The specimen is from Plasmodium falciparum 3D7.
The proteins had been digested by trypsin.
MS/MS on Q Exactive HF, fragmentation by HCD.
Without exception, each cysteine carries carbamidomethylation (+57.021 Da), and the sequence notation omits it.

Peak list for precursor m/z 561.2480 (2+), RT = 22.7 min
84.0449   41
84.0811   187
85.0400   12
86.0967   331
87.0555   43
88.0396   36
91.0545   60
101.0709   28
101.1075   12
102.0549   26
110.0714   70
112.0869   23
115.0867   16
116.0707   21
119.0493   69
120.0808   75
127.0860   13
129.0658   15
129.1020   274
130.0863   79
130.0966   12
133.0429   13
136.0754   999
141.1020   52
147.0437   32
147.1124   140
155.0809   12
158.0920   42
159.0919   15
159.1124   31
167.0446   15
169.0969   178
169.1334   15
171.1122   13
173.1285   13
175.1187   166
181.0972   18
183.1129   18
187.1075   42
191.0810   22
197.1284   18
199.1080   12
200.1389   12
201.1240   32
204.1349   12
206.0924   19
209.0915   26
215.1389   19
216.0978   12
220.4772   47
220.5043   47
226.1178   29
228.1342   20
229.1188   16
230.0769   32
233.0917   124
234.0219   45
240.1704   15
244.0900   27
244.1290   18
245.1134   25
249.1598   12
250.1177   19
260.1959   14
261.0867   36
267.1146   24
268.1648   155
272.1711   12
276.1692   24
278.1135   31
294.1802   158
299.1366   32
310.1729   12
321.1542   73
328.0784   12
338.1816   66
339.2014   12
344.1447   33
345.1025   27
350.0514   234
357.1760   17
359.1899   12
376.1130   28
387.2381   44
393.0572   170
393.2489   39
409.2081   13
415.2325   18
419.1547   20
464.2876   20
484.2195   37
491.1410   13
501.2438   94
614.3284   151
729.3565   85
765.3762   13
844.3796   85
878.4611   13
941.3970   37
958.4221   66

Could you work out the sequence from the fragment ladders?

The neutral mass is 1120.481 Da for the 2+ precursor at m/z 561.2480.

y ladder, read from the C-terminal end, beginning with water plus a proton (19.018):
y1 175.1187: +156.1009 = R
y2 338.1816: +163.0629 = Y
y3 501.2438: +163.0622 = Y
y4 614.3284: +113.0846 = L/I
y5 729.3565: +115.0281 = D
y6 844.3796: +115.0231 = D
y7 958.4221: +114.0425 = N
From the last y ion to the whole peptide (MH+): 163.07 = Y

For the matched peptide, YNDDLYYR, the calculated mass is 1120.483 Da. The mass differences alone cannot distinguish L from I.

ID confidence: secure
Explained peaks: 175.1187: y1 +R | 338.1816: y2 +Y | 501.2438: y3 +Y | 614.3284: y4 +L | 729.3565: y5 +D | 844.3796: y6 +D | 958.4221: y7 +N | 278.1135: b2 +YN | 158.0920: y1-NH3 | 321.1542: y2-NH3 | 484.2195: y3-NH3 | 941.3970: y7-NH3 | 261.0867: b2-NH3 | 376.1130: b3-NH3 | 491.1410: b4-NH3 | 250.1177: a2 | 201.1240: int(DL-CO) | 229.1188: int(DL) | 230.0769: int(ND) | 344.1447: int(DDL) | 345.1025: int(NDD) | 86.0967: immonium L/I | 87.0555: immonium N | 88.0396: immonium D | 112.0869: immonium R-NH3 | 136.0754: immonium Y